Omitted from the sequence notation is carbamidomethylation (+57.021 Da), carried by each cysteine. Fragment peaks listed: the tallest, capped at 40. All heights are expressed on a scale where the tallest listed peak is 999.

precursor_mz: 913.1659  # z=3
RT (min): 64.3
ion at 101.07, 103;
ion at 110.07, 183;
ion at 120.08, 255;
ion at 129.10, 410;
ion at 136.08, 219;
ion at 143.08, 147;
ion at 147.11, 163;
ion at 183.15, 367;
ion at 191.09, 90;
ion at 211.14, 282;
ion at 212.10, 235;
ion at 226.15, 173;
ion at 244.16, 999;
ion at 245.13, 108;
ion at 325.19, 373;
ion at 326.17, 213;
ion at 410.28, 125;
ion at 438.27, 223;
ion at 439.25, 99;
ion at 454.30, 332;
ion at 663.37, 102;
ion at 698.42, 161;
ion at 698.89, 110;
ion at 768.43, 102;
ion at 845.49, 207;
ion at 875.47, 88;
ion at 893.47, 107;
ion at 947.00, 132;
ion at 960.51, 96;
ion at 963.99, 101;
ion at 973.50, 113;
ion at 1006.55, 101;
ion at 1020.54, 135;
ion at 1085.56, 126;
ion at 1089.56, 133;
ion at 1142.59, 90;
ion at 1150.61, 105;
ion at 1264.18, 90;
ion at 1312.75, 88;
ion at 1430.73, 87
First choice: LPNLLQLHLQHNNLEDFPFPLPK, 0.99
Modified residues: none; Formula: C129H197N33O33; Error: +0.3 ppm; Matched intensity: 81%; Neutral mass: 2736.476 Da
Annotated peaks: 101.07: imm Q, 110.07: imm H, 120.08: imm F, 129.10: y1-H2O, 147.11: y1, 183.15: a2, 211.14: b2, 212.10: int PN, 226.15: y2-H2O, 244.16: y2, 245.13: int FP, 325.19: b3, 410.28: a4, 438.27: b4, 454.30: y4, 698.42: y6, 768.43: b13^2+, 845.49: y7, 875.47: y22^3+, 947.00: b16^2+, 960.51: y8, 973.50: y16^2+, 1020.54: b17^2+, 1085.56: y18-NH3^2+, 1089.56: y9, 1142.59: b19^2+, 1150.61: y19^2+, 1264.18: y21^2+, 1430.73: y12

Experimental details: The digestion used trypsin. Source instrument: Q Exactive HF-X.